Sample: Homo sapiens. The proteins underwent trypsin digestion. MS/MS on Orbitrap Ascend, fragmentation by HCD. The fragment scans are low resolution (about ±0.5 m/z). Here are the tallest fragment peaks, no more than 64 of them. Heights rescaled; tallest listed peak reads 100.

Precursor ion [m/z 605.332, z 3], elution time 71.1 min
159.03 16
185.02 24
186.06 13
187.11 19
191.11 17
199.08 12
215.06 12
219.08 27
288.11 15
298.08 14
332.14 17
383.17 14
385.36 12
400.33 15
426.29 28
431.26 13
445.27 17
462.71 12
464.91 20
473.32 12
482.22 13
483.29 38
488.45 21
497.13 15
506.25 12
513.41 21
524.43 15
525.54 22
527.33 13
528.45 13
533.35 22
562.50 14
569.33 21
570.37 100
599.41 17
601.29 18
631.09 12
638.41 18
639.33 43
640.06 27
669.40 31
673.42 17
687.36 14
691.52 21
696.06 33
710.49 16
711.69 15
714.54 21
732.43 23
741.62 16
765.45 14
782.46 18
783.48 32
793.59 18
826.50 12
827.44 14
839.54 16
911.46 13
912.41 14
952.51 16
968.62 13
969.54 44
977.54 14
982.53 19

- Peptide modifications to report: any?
  Yes. The peptide carries the following: a heavy SILAC label on R16.

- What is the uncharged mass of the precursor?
  A neutral mass of 1812.974 Da follows from (m/z − 1.00728) × 3.

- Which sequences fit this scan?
  - FALITWIGENVSGLQR[+10.0083] (prob. 0.99)

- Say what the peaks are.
  159.03 imm W, 185.02 y1, 191.11 a2, 219.08 b2, 332.14 b3, 426.29 y3, 445.27 b4, 483.29 y4, 570.37 y5, 599.41 parent-18^3, 669.40 y6, 732.43 b6, 765.45 y7-18, 783.48 y7, 912.41 y8, 952.51 y9-17, 969.54 y9

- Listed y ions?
  y1, y3, y4, y5, y6, y7, y8 and y9.